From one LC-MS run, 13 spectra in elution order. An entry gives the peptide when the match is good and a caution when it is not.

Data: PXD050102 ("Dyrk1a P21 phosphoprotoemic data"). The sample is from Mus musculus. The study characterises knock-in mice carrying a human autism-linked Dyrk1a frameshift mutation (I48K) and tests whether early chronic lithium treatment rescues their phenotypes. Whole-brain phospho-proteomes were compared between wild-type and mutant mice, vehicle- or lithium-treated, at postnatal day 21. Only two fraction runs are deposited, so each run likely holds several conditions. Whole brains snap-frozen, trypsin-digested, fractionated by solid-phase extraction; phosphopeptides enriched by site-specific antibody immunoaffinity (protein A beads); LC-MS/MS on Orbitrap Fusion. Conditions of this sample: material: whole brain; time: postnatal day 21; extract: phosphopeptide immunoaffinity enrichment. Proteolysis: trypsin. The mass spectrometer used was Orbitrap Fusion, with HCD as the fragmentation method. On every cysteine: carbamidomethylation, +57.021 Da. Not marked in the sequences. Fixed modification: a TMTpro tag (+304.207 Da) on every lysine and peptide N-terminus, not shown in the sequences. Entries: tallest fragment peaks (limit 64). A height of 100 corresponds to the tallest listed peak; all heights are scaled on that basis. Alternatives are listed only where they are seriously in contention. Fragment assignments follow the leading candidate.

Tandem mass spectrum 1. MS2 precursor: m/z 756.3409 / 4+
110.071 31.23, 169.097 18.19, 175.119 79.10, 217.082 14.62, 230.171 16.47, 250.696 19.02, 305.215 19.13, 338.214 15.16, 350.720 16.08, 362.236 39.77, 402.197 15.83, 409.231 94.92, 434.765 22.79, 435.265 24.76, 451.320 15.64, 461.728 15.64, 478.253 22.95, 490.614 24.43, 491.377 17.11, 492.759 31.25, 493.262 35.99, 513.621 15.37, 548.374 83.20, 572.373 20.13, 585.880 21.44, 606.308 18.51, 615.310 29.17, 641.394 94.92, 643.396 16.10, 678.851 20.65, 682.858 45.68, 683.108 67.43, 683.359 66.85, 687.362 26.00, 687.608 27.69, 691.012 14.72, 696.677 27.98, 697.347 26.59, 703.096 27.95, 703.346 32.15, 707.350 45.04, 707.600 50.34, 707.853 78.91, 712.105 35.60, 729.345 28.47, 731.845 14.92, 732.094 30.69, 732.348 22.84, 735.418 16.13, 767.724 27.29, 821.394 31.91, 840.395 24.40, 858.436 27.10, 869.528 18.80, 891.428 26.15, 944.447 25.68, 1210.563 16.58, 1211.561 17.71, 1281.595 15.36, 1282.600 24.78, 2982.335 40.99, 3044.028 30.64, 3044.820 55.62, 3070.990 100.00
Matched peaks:
- y1, 175.12
- y3, 409.23
- b1, 362.24
- b3, 572.37
- y4-H3PO4, 478.25
- y5-H3PO4, 615.31
- y6-H3PO4, 729.35
- y8-H3PO4, 944.45
- b4-H3PO4, 641.39
- b6-H3PO4(2+), 585.88
- b7-H3PO4(2+), 643.40
- p-H3PO4(4+), 731.85
- H immonium, 110.07
- intact tag, 305.22
- p-H3PO4(4+) iso1, 732.09
- p-H3PO4(4+) iso2, 732.35
Proposed sequence: GPLS[Phospho]PKDSDS[Phospho]EVSQNHS[Phospho]PHR
Probability correct: 50%
Lower-ranked matches: GPLS[Phospho]PKDS[Phospho]DSEVSQNHS[Phospho]PHR (confidence 40%)
Too few site-determining ions to place the modification firmly.
Neutral mass: 3021.334 Da

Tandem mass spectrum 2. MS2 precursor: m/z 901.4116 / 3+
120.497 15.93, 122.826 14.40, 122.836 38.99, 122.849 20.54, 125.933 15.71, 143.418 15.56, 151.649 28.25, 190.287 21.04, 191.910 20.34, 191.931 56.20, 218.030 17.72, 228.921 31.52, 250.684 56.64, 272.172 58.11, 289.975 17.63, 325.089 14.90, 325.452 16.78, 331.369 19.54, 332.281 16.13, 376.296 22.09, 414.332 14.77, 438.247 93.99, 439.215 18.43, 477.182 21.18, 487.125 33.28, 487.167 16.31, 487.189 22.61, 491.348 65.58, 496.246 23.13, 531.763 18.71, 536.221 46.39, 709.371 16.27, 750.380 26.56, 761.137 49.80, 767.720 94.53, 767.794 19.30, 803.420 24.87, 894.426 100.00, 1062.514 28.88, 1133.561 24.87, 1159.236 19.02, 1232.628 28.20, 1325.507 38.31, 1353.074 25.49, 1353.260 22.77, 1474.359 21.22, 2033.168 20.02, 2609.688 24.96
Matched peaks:
- y2, 272.17
- y4, 536.22
- b4, 750.38
- b6, 894.43
- b8, 1062.51
- b9, 1133.56
- b10, 1232.63
- y4-H3PO4, 438.25
Proposed sequence: VGECSGPAAVNNSSDTESVPS[Phospho]PR via the M+1 peak
Probability correct: 85%
Lower-ranked matches: something else (confidence 15%)
Molecular formula: C100[13C]7H175N30[15N]2O45PS; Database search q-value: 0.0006; Neutral mass: 2701.213 Da (M+1 peak)

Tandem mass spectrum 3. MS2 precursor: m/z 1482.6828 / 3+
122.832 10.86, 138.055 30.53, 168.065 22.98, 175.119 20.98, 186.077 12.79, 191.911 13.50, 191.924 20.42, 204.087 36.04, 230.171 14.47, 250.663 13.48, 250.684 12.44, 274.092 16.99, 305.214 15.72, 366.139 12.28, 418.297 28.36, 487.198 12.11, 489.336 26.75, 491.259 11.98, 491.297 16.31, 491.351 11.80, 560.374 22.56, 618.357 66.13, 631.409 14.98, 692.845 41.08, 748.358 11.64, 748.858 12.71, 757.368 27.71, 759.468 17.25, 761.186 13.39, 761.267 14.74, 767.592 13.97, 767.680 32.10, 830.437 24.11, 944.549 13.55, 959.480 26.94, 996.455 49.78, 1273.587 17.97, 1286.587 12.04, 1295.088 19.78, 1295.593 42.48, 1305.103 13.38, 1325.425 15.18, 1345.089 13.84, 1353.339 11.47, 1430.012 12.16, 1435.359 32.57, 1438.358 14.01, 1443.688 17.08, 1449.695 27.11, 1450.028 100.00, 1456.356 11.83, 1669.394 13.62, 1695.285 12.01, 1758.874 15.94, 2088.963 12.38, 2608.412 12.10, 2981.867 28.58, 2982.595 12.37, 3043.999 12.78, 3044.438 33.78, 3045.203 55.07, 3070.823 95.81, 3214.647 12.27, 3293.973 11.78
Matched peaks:
- y1, 175.12
- y6, 618.36
- y8, 830.44
- y9, 959.48
- y13(2+), 692.85
- y14(2+), 757.37
- y18(2+), 996.46
- b1, 418.30
- b2, 489.34
- b3, 560.37
- b4, 631.41
- b5, 759.47
- b7, 944.55
- y14-H2O(2+), 748.36
- y14-NH3(2+), 748.86
- y25-H3PO4(2+), 1295.09
- p-H3PO4(3+), 1449.70
- intact tag, 305.21
- y25-H3PO4(2+) iso1, 1295.59
- p-H3PO4(3+) iso1, 1450.03
Proposed sequence: LAAAQGQTSQGPTQDGGALETS[Phospho]PHEDEPRGDEPDVASVSR via the M+1 peak
Probability correct: 75%
Lower-ranked matches: something else (confidence 25%)
Neutral mass: 4445.027 Da (M+1 peak)

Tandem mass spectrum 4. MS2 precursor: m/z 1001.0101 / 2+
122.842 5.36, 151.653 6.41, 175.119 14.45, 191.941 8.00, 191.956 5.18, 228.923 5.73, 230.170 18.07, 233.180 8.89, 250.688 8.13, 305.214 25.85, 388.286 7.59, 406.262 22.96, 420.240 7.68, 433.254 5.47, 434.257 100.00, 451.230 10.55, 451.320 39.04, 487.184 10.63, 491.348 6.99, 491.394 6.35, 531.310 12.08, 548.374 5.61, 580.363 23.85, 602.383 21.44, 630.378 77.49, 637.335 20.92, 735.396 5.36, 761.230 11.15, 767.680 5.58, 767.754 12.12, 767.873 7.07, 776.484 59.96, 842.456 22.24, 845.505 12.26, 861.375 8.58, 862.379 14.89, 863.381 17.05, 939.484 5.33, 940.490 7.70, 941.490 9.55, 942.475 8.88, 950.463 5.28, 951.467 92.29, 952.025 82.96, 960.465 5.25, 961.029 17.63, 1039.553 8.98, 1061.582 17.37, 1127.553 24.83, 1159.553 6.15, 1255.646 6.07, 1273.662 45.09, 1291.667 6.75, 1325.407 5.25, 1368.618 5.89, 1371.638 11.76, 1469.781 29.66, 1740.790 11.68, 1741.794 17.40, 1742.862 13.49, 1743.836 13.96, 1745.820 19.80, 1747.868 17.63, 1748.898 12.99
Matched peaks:
- y1, 451.32
- y2, 580.36
- y4, 776.48
- y7, 1159.55
- y9, 1371.64
- b1, 434.26
- b2, 531.31
- b3, 630.38
- b5, 842.46
- y5-H3PO4, 845.51
- y7-H3PO4, 1061.58
- y9-H3PO4, 1273.66
- y9-H3PO4(2+), 637.34
- y11-H3PO4, 1469.78
- y11-H3PO4(2+), 735.40
- b8-H3PO4, 1127.55
- a1, 406.26
- a3, 602.38
- p-H3PO4(2+), 952.03
- intact tag, 305.21
Proposed sequence: EPVPDSES[Phospho]PVEK
Probability correct: 98%
Molecular formula: C72[13C]14H140N15[15N]4O32P; Mass error: +2.8 ppm; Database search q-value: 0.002; Neutral mass: 2000.006 Da

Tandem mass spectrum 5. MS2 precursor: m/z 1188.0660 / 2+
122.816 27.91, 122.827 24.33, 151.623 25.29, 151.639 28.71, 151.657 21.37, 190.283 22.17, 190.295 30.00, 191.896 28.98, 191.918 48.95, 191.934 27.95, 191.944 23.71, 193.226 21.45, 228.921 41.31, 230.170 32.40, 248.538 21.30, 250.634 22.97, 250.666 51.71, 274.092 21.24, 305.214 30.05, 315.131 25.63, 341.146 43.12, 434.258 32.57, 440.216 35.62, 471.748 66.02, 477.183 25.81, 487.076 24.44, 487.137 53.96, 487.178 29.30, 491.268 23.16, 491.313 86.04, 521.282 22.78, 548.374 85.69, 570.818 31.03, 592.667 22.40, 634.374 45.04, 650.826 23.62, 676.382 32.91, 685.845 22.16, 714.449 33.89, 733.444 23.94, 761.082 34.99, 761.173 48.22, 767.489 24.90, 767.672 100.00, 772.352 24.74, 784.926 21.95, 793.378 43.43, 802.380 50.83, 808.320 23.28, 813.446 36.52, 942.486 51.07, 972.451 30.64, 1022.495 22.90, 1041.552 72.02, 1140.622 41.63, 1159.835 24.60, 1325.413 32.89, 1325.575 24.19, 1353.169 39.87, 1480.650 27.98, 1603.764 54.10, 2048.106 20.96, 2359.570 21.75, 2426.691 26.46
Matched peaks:
- y7, 772.35
- b1, 434.26
- b3, 676.38
- b4, 813.45
- b5, 942.49
- b6, 1041.55
- b7, 1140.62
- b11, 1603.76
- b11(2+), 802.38
- b14(2+), 972.45
- y3-H2O, 315.13
- b11-H2O(2+), 793.38
- int(PEN), 341.15
- int(PENV), 440.22
- intact tag, 305.21
Proposed sequence: EEIHEVVCSSEPENVQAD
Probability correct: 90%
Molecular formula: C92[13C]7H156N24[15N]2O39S; Mass error: +10.7 ppm; Neutral mass: 2374.117 Da

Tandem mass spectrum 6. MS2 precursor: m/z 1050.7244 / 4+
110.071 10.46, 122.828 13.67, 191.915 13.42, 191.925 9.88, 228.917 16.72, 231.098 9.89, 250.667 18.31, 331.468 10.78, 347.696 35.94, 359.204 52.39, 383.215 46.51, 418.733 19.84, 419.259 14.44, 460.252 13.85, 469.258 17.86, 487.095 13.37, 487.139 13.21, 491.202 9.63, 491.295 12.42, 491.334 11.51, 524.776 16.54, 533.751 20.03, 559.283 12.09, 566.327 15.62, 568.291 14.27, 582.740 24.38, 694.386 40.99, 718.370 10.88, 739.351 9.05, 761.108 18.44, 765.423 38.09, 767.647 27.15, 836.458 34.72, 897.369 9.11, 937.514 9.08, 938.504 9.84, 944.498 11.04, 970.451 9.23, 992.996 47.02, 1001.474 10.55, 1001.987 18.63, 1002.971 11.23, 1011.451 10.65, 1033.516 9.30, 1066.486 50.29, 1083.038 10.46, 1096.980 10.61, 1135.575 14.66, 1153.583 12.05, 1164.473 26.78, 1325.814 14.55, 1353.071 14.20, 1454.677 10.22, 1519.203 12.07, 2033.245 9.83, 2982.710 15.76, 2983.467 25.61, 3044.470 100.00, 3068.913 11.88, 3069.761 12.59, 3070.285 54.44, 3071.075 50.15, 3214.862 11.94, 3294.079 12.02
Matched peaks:
- y3, 359.20
- y10, 1164.47
- y10(2+), 582.74
- b1, 419.26
- b2, 566.33
- b3, 694.39
- b4, 765.42
- b5, 836.46
- b6, 937.51
- b8, 1153.58
- y7-H3PO4, 739.35
- y10-H3PO4, 1066.49
- y10-H3PO4(2+), 533.75
- b8-H2O, 1135.58
- H immonium, 110.07
Proposed sequence: NFQAATESISNSENIHNGSLEQTEEPETSSHS[Phospho]PSR via the M+1 peak
Probability correct: 65%
Lower-ranked matches: NFQAATESISNSENIHNGSLEQTEEPETSS[Phospho]HSPSR via the M+1 peak (confidence 10%); NFQAATESISNSENIHNGSLEQTEEPETS[Phospho]SHSPSR via the M+1 peak (confidence 10%)
Too few site-determining ions to place the modification firmly.
Neutral mass: 4198.868 Da (M+1 peak)

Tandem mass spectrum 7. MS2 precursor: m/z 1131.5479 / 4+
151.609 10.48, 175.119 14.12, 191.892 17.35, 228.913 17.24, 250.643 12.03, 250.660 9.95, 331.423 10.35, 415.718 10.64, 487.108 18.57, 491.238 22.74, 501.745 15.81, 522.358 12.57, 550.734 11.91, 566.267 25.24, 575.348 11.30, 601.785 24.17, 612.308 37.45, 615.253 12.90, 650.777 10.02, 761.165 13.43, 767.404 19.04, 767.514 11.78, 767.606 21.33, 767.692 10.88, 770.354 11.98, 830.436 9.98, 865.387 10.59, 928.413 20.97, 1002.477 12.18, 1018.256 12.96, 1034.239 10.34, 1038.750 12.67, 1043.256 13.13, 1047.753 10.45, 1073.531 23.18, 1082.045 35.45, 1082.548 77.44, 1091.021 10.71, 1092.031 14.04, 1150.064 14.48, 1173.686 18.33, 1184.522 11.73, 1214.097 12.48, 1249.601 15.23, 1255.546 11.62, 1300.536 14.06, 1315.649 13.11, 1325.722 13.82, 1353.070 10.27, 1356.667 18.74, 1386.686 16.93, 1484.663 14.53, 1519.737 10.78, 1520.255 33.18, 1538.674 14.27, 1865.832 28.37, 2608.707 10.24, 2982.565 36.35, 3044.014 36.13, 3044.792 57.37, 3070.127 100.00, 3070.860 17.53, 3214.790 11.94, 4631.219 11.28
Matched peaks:
- y1, 175.12
- y6, 612.31
- y12, 1184.52
- y13, 1255.55
- y16, 1538.67
- y19, 1865.83
- y21(2+), 1214.10
- y22(2+), 1249.60
- y24(2+), 1356.67
- y27(2+), 1519.74
- b3, 575.35
- b6, 928.41
- b10, 1300.54
- b12, 1484.66
- b6-H3PO4, 830.44
- b8-H3PO4, 1002.48
- b11-H3PO4, 1315.65
- b12-H3PO4, 1386.69
Proposed sequence: AAQS[Phospho]GEGDEALAPTQTLAEKPTEGPEAGGAEEEPPGGER via the M+1 peak
Probability correct: 85%
Lower-ranked matches: something else (confidence 15%)
Molecular formula: C174[13C]14H300N47[15N]4O75P; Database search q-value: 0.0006; Neutral mass: 4522.162 Da (M+1 peak)

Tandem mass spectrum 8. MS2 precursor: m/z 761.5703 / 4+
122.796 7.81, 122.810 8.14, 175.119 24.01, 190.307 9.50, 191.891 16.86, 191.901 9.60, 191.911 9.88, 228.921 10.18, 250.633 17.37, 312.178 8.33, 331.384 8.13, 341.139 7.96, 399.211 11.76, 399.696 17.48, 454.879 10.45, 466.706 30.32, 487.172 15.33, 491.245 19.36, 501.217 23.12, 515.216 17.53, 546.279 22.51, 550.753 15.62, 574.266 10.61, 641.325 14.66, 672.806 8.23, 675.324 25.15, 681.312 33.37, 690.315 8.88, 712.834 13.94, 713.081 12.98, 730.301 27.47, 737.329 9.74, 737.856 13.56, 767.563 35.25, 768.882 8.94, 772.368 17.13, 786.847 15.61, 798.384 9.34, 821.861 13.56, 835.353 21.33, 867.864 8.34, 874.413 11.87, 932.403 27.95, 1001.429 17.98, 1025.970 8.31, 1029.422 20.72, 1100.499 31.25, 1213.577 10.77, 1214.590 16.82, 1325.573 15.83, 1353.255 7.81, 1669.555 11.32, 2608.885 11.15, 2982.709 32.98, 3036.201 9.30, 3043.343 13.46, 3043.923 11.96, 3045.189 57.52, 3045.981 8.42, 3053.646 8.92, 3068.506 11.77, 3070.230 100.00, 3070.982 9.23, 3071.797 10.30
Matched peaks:
- y1, 175.12
- y2, 312.18
- y3, 399.21
- y4, 546.28
- y5, 675.32
- y6, 835.35
- y7, 932.40
- y7(2+), 466.71
- b9(2+), 730.30
- b10(2+), 786.85
- y8-H3PO4, 1001.43
- y8-H3PO4(2+), 501.22
- y9-H3PO4, 1100.50
- y9-H3PO4(2+), 550.75
- y10-H3PO4, 1213.58
- b4-H3PO4, 798.38
- b4-H3PO4(2+), 399.70
- b7-H3PO4(2+), 574.27
- b9-H3PO4(2+), 681.31
- b10-H3PO4(2+), 737.86
- b12-H3PO4(2+), 874.41
Proposed sequence: RS[Phospho]TS[Phospho]PHDVDLCLVS[Phospho]PCEFSHR
Probability correct: 65%
Lower-ranked matches: RST[Phospho]S[Phospho]PHDVDLCLVS[Phospho]PCEFSHR (confidence 25%)
Too few site-determining ions to place the modification firmly.
Neutral mass: 3042.252 Da

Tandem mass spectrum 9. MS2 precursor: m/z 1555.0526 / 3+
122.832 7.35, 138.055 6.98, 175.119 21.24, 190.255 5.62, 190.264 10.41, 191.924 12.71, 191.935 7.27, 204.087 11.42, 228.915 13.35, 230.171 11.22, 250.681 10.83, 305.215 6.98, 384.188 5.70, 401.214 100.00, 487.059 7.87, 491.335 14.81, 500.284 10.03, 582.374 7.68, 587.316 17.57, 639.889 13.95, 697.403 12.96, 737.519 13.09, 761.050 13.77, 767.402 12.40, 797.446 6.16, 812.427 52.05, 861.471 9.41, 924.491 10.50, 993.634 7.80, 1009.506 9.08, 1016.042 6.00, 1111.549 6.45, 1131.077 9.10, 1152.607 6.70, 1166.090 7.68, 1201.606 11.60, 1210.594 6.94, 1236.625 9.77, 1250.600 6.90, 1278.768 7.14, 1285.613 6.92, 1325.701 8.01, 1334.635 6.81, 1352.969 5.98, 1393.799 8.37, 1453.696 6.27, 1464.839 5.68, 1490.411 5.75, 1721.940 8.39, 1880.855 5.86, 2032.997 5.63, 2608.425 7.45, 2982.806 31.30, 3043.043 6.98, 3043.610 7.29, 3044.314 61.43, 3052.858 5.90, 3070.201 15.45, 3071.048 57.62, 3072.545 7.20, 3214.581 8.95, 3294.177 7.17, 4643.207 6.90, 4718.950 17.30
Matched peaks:
- y1, 175.12
- y3, 401.21
- y4, 500.28
- y5, 587.32
- y7, 812.43
- b1, 737.52
- b3, 993.63
- b5(2+), 582.37
- b6, 1278.77
- b6(2+), 639.89
- b7, 1393.80
- b7(2+), 697.40
- b8, 1464.84
- b9(2+), 797.45
- b10, 1721.94
- b10(2+), 861.47
- y3-NH3, 384.19
- y9-H3PO4, 1009.51
- y13-H3PO4, 1453.70
- b12-H3PO4(2+), 924.49
- b18-H3PO4(2+), 1250.60
- intact tag, 305.22
Proposed sequence: KQQGLDDAEQGS[Phospho]LS[Phospho]DDAASVSQIQSQTQS[Phospho]PQSVPER
Probability correct: 50%
Lower-ranked matches: KQQGLDDAEQGS[Phospho]LSDDAASVS[Phospho]QIQSQTQS[Phospho]PQSVPER (confidence 10%); KQQGLDDAEQGS[Phospho]LSDDAAS[Phospho]VSQIQSQTQS[Phospho]PQSVPER (confidence 10%); KQQGLDDAEQGS[Phospho]LS[Phospho]DDAASVSQIQS[Phospho]QTQSPQSVPER (confidence 5%); something else (confidence 25%)
Too few site-determining ions to place the modification firmly.
Neutral mass: 4662.136 Da

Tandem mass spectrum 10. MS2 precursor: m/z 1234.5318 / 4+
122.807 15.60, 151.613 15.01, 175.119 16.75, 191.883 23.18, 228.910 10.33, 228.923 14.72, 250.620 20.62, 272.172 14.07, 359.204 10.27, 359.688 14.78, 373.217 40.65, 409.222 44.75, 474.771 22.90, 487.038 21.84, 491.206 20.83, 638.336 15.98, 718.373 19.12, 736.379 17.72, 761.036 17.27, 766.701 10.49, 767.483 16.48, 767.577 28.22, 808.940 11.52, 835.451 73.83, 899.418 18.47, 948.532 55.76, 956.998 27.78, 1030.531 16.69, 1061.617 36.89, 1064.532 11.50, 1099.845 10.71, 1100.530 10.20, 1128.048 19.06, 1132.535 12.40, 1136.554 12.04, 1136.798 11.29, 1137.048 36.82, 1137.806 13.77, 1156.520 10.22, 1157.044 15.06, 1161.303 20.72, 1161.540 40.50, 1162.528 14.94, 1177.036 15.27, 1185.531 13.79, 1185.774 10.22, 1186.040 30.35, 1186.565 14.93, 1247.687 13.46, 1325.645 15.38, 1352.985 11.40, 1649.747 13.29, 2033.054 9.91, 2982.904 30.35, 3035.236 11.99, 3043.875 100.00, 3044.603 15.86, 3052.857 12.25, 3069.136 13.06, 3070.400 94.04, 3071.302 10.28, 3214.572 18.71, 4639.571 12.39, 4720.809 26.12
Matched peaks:
- y1, 175.12
- y2, 272.17
- y3, 373.22
- y9, 899.42
- y12(2+), 808.94
- y17(2+), 1162.53
- b4, 736.38
- b5, 835.45
- b6, 948.53
- b7, 1061.62
- b9, 1247.69
- b4-H2O, 718.37
Proposed sequence: ESQSVLIADGDGS[Phospho]EVS[Phospho]DEEEAS[Phospho]FPS[Phospho]EERKPGAGEDTPR
Probability correct: 70%
Lower-ranked matches: something else (confidence 30%)
Neutral mass: 4934.098 Da

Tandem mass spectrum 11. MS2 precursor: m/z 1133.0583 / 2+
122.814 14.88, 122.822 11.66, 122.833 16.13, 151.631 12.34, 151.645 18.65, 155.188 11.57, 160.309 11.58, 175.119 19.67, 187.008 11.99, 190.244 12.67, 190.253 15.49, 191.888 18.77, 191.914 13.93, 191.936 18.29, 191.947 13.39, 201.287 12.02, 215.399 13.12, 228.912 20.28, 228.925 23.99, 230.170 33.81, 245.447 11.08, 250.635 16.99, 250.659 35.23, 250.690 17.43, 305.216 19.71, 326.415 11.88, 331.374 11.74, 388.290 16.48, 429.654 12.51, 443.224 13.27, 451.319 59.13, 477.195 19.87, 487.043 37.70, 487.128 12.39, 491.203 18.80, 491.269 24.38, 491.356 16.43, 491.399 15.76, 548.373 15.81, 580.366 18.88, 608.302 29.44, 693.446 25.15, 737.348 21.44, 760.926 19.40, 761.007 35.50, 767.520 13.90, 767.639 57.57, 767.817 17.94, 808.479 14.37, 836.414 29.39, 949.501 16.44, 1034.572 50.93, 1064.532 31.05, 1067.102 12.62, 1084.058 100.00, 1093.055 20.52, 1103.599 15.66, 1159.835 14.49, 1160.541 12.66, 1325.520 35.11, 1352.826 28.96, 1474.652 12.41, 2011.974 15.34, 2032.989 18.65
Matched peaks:
- y1, 451.32
- y2, 580.37
- y3, 693.45
- y4, 808.48
- y6, 1034.57
- b3, 608.30
- b4, 737.35
- b5, 836.41
- b6, 949.50
- b7, 1064.53
- y7-H3PO4, 1103.60
- b11-H3PO4, 1474.65
- p-H3PO4(2+), 1084.06
- intact tag, 305.22
Proposed sequence: GMDEVLDS[Phospho]PEDLEK
Probability correct: 99%
Molecular formula: C81[13C]14H156N17[15N]4O37PS; Mass error: +10.6 ppm; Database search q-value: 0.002; Neutral mass: 2264.102 Da

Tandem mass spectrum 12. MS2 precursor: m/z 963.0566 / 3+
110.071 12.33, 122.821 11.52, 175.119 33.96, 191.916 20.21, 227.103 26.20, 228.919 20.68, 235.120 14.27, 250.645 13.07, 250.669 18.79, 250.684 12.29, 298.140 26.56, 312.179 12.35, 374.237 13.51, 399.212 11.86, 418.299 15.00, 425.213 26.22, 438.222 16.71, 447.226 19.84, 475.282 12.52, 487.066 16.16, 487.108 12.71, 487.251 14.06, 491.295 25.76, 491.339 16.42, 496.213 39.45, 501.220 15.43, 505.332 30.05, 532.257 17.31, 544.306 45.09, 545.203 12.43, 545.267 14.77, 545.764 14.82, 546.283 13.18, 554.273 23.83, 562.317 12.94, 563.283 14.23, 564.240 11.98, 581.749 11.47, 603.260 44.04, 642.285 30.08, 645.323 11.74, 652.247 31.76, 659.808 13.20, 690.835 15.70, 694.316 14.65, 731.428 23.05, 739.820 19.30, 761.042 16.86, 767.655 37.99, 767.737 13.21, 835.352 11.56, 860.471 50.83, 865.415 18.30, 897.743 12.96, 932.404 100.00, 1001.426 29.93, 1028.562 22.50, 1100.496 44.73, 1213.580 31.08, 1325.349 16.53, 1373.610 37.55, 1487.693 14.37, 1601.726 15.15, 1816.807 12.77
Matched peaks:
- y1, 175.12
- y2, 312.18
- y3, 399.21
- y4, 546.28
- y6, 835.35
- y7, 932.40
- b6(2+), 545.20
- b8(2+), 652.25
- y8-H3PO4, 1001.43
- y8-H3PO4(2+), 501.22
- y9-H3PO4, 1100.50
- y10-H3PO4, 1213.58
- y11-H3PO4, 1373.61
- y13-H3PO4, 1601.73
- b2-H3PO4, 475.28
- b3-H3PO4, 642.29
- b6-H3PO4(2+), 496.21
- b8-H3PO4(2+), 603.26
- b9-H3PO4(2+), 659.81
- b10-H3PO4(2+), 739.82
- a2, 545.27
- int(PH), 235.12
- int(PHDVD), 564.24
- H immonium, 110.07
Proposed sequence: S[Phospho]TS[Phospho]PHDVDLCLVS[Phospho]PCEFSHR
Probability correct: 90%
Lower-ranked matches: ST[Phospho]S[Phospho]PHDVDLCLVS[Phospho]PCEFSHR (confidence 5%)
Too few site-determining ions to place the modification firmly.
Molecular formula: C106[13C]7H179N30[15N]2O46P3S2; Mass error: -0.0 ppm; Neutral mass: 2886.148 Da

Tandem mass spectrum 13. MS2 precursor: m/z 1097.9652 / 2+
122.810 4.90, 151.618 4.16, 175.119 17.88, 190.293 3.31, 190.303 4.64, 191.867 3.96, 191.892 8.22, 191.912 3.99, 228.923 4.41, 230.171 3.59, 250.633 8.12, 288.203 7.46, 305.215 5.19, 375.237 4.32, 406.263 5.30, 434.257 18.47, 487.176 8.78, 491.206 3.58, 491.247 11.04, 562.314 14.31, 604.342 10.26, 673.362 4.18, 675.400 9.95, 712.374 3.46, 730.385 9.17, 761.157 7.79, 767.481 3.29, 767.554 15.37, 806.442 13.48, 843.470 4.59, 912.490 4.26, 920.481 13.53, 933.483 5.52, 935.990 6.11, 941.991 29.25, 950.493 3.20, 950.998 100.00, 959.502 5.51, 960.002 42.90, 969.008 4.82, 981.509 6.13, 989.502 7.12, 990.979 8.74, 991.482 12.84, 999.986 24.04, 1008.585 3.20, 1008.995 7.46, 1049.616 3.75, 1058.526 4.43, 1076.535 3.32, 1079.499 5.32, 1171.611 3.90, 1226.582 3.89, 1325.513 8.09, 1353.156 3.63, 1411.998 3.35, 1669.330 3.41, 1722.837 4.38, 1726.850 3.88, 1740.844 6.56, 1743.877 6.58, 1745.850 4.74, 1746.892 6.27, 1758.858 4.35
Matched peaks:
- y1, 175.12
- y2, 288.20
- y3, 375.24
- y6, 604.34
- b1, 434.26
- b2, 562.31
- b3, 675.40
- b4, 806.44
- b5, 920.48
- y7-H3PO4, 673.36
- y8-H3PO4, 730.39
- y9-H3PO4, 843.47
- b6-H3PO4, 989.50
- a1, 406.26
- intact tag, 305.22
Proposed sequence: EQLMNS[Phospho]S[Phospho]LGS[Phospho]GTASLR
Probability correct: 95%
Molecular formula: C74[13C]7H143N22[15N]2O38P3S; Mass error: +2.5 ppm; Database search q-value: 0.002; Neutral mass: 2193.916 Da